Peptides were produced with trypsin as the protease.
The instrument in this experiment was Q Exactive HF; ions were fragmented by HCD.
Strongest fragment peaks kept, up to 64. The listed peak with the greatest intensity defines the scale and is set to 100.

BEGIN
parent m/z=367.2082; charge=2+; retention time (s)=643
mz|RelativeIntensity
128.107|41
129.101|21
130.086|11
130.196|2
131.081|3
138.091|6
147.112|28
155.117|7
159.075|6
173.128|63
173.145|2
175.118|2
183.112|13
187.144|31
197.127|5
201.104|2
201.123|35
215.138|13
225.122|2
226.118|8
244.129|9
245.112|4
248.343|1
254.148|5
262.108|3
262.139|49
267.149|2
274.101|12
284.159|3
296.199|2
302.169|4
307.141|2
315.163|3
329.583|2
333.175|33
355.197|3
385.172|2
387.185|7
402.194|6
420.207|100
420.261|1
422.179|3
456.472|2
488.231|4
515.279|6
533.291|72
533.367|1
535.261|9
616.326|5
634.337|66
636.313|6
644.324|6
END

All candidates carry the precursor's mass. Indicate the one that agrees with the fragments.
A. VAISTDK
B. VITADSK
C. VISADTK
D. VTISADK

The answer is VTISADK, option D.

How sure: 0.99
Matched peaks: 129.101 -> y1-H2O, 130.086 -> y1-NH3, 131.081 -> internal-SA-CO, 147.112 -> y1, 159.075 -> internal-SA, 173.128 -> a2, 183.112 -> b2-H2O, 187.144 -> internal-TI-CO, 197.127 -> internal-TI-H2O, 201.123 -> b2, 215.138 -> internal-TI, 244.129 -> y2-H2O, 245.112 -> y2-NH3, 262.139 -> y2, 267.149 -> y5++, 274.101 -> internal-SAD, 284.159 -> internal-TIS-H2O, 296.199 -> b3-H2O, 302.169 -> internal-TIS, 315.163 -> y3-H2O, 333.175 -> y3, 387.185 -> internal-ISAD, 402.194 -> y4-H2O, 420.207 -> y4, 515.279 -> y5-H2O, 533.291 -> y5, 616.326 -> y6-H2O, 634.337 -> y6